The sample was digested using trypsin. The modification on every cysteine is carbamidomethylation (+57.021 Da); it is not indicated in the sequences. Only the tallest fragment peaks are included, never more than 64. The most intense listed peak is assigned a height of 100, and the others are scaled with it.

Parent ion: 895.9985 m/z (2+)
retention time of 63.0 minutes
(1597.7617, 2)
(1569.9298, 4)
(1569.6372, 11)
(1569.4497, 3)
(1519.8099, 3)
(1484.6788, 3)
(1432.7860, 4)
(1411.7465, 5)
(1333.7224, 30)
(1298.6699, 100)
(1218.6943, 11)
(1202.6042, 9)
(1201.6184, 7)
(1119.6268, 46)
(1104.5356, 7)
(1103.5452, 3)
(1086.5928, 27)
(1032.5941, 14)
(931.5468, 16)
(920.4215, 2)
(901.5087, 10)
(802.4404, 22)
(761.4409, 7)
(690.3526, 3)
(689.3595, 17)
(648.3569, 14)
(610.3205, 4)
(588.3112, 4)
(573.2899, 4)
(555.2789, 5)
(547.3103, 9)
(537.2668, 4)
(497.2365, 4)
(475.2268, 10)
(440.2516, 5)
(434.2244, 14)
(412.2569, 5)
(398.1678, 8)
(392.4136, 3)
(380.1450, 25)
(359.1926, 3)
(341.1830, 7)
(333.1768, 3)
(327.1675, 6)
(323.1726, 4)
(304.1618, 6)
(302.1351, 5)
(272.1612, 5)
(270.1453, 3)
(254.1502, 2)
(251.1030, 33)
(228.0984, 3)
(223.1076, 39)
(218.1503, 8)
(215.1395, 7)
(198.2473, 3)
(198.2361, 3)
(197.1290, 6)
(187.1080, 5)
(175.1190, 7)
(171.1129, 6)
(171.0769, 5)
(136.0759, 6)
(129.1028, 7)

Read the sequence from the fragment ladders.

The precursor sits at m/z 895.9985 with charge 2+, so the neutral mass is 1789.982 Da.

y series read C-terminus first; origin at water plus a proton (19.018):
y2 218.1503: +199.1325 = perhaps A + K (order unknown)
y3 333.1768: +115.0265 = D
y4 434.2244: +101.0476 = T
y5 547.3103: +113.0859 = L/I
y6 648.3569: +101.0466 = T
y7 761.4409: +113.0840 = L/I
y9 931.5468: +170.1059 = perhaps A + V, or G + L/I (order unknown)
y10 1032.5941: +101.0473 = T
y11 1119.6268: +87.0327 = S
y12 1218.6943: +99.0675 = V
y13 1333.7224: +115.0281 = D
y14 1432.7860: +99.0636 = V
y15 1519.8099: +87.0239 = S
Subtracting the last y ion from MH+: 271.18 = unidentified residues

From the N-terminus, the b series, with one proton (1.007) as its origin:
b2 171.1129: +170.1056 = perhaps A + V, or G + L/I (order unknown)
b3 272.1612: +101.0483 = T
b4 359.1926: +87.0314 = S
b6 573.2899: +214.0973 = perhaps D + V (order unknown)

These singly charged ions give only part of the sequence: <gap 170.1056>TSVDVST<gap 170.1059>LTLTD<gap 199.1325>. Each L may be isoleucine.

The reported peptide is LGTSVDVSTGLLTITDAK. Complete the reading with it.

Gap 170.1056 -> LG (170.106)
Gap 170.1059 -> GL (170.106)
Gap 199.1325 -> AK (199.132)
Peptide mass: 1789.967 Da (calculated).

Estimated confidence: fairly confident
Peak labels: y2 +AK (218.1503), y3 +D (333.1768), y4 +T (434.2244), y5 +I (547.3103), y6 +T (648.3569), y7 +L (761.4409), y9 +GL (931.5468), y10 +T (1032.5941), y11 +S (1119.6268), y12 +V (1218.6943), y13 +D (1333.7224), y14 +V (1432.7860), y15 +S (1519.8099), b2 +LG (171.1129), b3 +T (272.1612), b4 +S (359.1926), b6 +VD (573.2899), y1-H2O (129.1028), b3-H2O (254.1502), b4-H2O (341.1830), b5-H2O (440.2516), b6-H2O (555.2789), internal SVD (302.1351)